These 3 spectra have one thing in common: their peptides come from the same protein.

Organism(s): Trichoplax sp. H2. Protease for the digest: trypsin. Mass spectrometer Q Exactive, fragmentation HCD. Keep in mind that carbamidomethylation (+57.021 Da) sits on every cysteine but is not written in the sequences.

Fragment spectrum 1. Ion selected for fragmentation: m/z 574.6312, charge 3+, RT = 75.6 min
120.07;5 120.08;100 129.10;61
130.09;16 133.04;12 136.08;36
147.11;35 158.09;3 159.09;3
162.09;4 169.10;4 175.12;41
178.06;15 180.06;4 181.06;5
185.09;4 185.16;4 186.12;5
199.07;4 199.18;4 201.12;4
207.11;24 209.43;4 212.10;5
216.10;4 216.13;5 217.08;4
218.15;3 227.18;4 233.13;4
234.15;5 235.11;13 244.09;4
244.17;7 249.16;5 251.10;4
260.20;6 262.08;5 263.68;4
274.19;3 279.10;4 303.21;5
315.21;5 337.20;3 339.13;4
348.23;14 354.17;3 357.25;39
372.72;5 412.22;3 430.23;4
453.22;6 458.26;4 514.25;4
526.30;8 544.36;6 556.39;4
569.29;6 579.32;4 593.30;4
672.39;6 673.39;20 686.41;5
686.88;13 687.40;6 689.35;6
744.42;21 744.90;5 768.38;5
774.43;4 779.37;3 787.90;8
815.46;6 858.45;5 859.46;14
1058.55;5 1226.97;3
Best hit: FSDSKVNEAAEQIKR [firm]
Ions assigned: 120.08 [imm F] | 175.12 [y1] | 207.11 [a2] | 744.42 [y6] | 673.39 [y5] | 235.11 [b2] | 686.88 [y12 2+] | 787.90 [y14 2+] | 815.46 [y7] | 544.36 [y4] | 303.21 [y2] | 1058.55 [y9] | 372.72 [y6 2+] | 579.32 [y10 2+] | 458.26 [y12 3+] | 158.09 [y1-NH3] | 337.20 [y5 2+]

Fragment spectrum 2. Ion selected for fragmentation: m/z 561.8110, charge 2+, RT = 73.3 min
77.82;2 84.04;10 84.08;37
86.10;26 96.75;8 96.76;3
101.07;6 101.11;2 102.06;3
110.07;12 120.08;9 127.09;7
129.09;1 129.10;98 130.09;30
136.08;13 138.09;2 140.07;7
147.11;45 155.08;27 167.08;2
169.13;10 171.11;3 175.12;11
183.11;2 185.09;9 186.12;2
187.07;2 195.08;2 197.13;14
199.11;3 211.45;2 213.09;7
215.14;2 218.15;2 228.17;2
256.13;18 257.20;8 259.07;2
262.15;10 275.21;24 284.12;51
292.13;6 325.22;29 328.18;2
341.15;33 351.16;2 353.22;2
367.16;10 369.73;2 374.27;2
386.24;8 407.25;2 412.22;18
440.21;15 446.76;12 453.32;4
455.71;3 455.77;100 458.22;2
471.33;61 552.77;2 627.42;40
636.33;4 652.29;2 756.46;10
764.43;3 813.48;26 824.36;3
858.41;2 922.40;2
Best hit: [Gln->pyro-Glu]-QTPGEGVPVKK [firm]
Ions assigned: 455.77 [y9 2+] | 129.10 [y1-H2O] | 471.33 [y4] | 284.12 [PGE internal] | 147.11 [y1] | 627.42 [y6] | 84.08 [imm K-NH3] | 341.15 [PGEG internal] | 130.09 [y1-NH3] | 325.22 [PVK internal] | 155.08 [PG internal] | 813.48 [y8] | 275.21 [y2] | 256.13 [TPG internal] | 440.21 [PGEGV internal] | 197.13 [VP internal] | 446.76 [y9-H2O 2+] | 84.04 [a1] | 169.13 [VP-CO internal] | 756.46 [y7] | 367.16 [b4] | 185.09 [a2] | 257.20 [y2-H2O] | 127.09 [PG-CO internal] | 213.09 [b2] | 292.13 [b3-H2O] | 101.07 [imm Q] | 453.32 [y4-H2O] | 171.11 [TP-CO internal] | 102.06 [imm E] | 199.11 [TP internal] | 228.17 [VK internal] | 652.29 [b7] | 407.25 [y8 2+] | 369.73 [y7-H2O 2+] | 101.11 [imm K] | 195.08 [b2-H2O] | 353.22 [GVPV internal] | 374.27 [y3] | 187.07 [GE internal]

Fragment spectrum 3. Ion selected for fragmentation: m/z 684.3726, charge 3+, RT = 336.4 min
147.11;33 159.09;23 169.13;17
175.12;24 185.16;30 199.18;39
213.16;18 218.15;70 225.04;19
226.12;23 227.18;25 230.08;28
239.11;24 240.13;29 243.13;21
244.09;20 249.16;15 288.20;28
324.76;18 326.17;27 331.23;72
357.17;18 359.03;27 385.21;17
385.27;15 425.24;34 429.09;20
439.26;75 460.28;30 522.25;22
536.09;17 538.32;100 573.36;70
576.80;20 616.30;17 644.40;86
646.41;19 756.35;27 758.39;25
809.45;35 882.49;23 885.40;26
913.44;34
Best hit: VPIDIVDGINDQQALELAK [firm]
Ions assigned: 538.32 [b5] | 644.40 [y6] | 439.26 [PIDI internal] | 331.23 [y3] | 218.15 [y2] | 573.36 [y5] | 425.24 [b4] | 147.11 [y1] | 460.28 [y4] | 230.08 [ND internal] | 326.17 [PID internal] | 882.49 [y8-H2O] | 243.13 [LE internal] | 244.09 [DQ internal] | 169.13 [a2]

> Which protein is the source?
Succinate--CoA ligase [GDP-forming] subunit beta, mitochondrial (TRIADDRAFT_55336, B3RUL6, Trichoplax adhaerens).

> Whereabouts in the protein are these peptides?
QTPGEGVPVKK (125-135), VPIDIVDGINDQQALELAK (187-205), FSDSKVNEAAEQIKR (209-223).

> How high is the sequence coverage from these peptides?
45 of 426 residues covered (11%).